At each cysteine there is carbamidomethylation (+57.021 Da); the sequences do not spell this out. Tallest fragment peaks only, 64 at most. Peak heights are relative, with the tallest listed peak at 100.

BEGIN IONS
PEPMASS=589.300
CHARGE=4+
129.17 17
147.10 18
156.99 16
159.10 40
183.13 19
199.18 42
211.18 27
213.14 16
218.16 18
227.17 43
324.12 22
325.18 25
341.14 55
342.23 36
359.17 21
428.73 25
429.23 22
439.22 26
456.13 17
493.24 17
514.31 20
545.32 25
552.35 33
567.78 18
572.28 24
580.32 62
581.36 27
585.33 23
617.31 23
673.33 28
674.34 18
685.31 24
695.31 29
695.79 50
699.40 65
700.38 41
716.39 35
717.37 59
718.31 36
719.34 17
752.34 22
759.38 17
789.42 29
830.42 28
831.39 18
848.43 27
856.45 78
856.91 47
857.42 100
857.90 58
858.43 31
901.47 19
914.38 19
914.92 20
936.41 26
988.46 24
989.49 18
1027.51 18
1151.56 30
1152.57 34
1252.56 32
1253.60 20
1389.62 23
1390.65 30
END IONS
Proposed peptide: VSDPENPLIHTYSAIHSFGAAK, 99%
PTMs: none
Elemental formula: C106H160N28O33
Calculated monoisotopic mass: 2353.1703 Da
Share of listed intensity explained: 37%
Bonds covered: 14 of 21
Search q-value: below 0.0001
Source protein: YcaO domain-containing protein (Tery_2355, Q112J9)
Protein positions: 366-387
Protein's organism: Trichodesmium erythraeum
Fragment assignments: y16 2+ = 857.42, y6 = 580.32, y7 = 717.37, y13 2+ = 695.79, a2 = 159.10, y12 = 1252.56, y11 = 1151.56, y8 = 830.42, y6 isotope = 581.36, y10 = 988.46, y19 3+ = 685.31, y13 = 1389.62, y14 2+ or y21 3+ = 752.34, y7 2+ = 359.17, y12 isotope = 1253.60, y9 = 901.47, y17 2+ = 914.38, y8 isotope = 831.39, y1 = 147.10, y2 = 218.16, y10 isotope = 989.49, y19 2+ = 1027.51, y5 = 493.24, y1-H2O = 129.17

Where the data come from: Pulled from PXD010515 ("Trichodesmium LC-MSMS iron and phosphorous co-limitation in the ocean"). Derived from Trichodesmium erythraeum IMS101. The sample: strain: IMS101. Peptides were generated by digestion with trypsin. Analysis was carried out on Orbitrap Fusion. Low-resolution MS/MS; allow 0.5 m/z on fragment masses.